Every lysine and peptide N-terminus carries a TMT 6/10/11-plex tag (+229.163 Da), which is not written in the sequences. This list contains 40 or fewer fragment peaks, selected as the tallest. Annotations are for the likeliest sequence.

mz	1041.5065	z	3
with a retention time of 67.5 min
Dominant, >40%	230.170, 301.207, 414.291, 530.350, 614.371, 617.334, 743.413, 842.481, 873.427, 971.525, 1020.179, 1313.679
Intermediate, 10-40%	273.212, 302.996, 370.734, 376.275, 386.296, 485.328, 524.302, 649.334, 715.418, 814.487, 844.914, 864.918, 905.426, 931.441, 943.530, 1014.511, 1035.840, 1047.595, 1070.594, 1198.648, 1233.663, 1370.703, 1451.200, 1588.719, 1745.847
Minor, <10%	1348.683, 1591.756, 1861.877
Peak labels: 230.170 [tag ion] | 273.212 [a1] | 301.207 [b1] | 376.275 [y1] | 386.296 [a2] | 414.291 [b2] | 485.328 [b3] | 530.350 [y3] | 614.371 [b4] | 617.334 [y9-CH4SO(2+)] | 649.334 [y9(2+)] | 715.418 [a5] | 743.413 [b5] | 814.487 [a6] | 842.481 [b6] | 873.427 [y14-CH4SO(2+)] | 905.426 [y14(2+)] | 943.530 [a7] | 971.525 [b7] | 1020.179 [parent-CH4SO(3+)] | 1035.840 [parent-NH3(3+)] | 1047.595 [y7-CH4SO] | 1070.594 [b8] | 1198.648 [b9] | 1233.663 [y9-CH4SO] | 1313.679 [b10] | 1348.683 [y10-CH4SO] | 1370.703 [b11] | 1591.756 [y12-CH4SO] | 1745.847 [y14-CH4SO]
Suggested sequence: ALAEEVEVQDGPNEDGEMFM(+15.99)RPGK [low, 50%] / ALAEEVEVQDGPNEDGEM(+15.99)FMRPGK [low, 45%]
Protein: Cytochrome c1, heme protein, mitochondrial (CYC1, A0A9L0R7C9) | Species: Equus caballus

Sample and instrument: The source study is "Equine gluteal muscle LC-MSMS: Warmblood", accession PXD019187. This sample is of Equus caballus origin. The sample: strain: Warmblood; material: gluteus medius muscle; mixed groups: myofibrillar myopathy and control horses in one TMT10 set; extract: RIPA buffer protein extract, tryptic peptides. Enzyme used for proteolysis: trypsin. Spectrometer: Q Exactive HF.